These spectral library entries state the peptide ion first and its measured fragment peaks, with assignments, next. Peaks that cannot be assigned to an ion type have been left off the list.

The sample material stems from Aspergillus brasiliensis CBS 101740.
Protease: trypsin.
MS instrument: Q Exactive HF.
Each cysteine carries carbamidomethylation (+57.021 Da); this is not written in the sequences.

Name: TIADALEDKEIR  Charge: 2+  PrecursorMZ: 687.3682
1159.598|44 <y10>
1088.552|12 <y9>
973.524|19 <y8>
789.396|12 <y6>
660.358|10 <y5>
580.300|15 <y10(2+)>
545.338|15 <y4>
487.266|7 <y8(2+)>
401.203|6 <b4>
288.202|12 <y2>
258.106|9 <int(ADA)>
215.138|37 <b2>
187.144|100 <a2>
175.119|13 <y1>
ID confidence: confident

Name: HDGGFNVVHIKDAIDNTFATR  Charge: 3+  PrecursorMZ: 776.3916
1364.704|19 <y12>
1251.628|100 <y11>
1123.535|59 <y10>
1095.546|34 <y20(2+)>
1038.026|38 <y19(2+)>
1008.507|49 <y9>
963.442|20 <b9>
937.467|29 <y8>
826.384|81 <b8>
824.399|35 <y7>
770.714|17 <parent-17(3+)>
751.391|20 <y13(2+)>
727.318|26 <b7>
709.357|30 <y6>
628.254|18 <b6>
602.809|13 <b11(2+)>
482.225|57 <b9(2+)>
253.091|79 <b2>
ID confidence: confident

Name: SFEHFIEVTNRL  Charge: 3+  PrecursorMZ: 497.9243
991.563|21 <y8>
731.405|35 <y6>
648.273|25 <b5>
602.358|34 <y5>
503.292|47 <y4>
402.247|21 <y3>
267.110|23 <int(EH)>
249.097|13 <int(EH-18)>
207.113|65 <a2>
120.081|100 <imm(F)>
ID confidence: confident

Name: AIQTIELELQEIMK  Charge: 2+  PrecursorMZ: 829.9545
1245.664|38 <y10>
1132.576|100 <y9>
1003.543|56 <y8>
761.424|50 <y6>
520.277|39 <y4>
509.313|35 <b5-18>
414.236|38 <b4>
396.224|61 <b4-18>
391.236|32 <y3>
372.174|31 <int(ELE)>
371.191|29 <int(ELQ)>
313.187|30 <b3>
242.147|27 <int(IQ)>
185.127|29 <b2>
157.133|74 <a2>
147.112|38 <y1>
130.086|30 <y1-17>
ID confidence: confident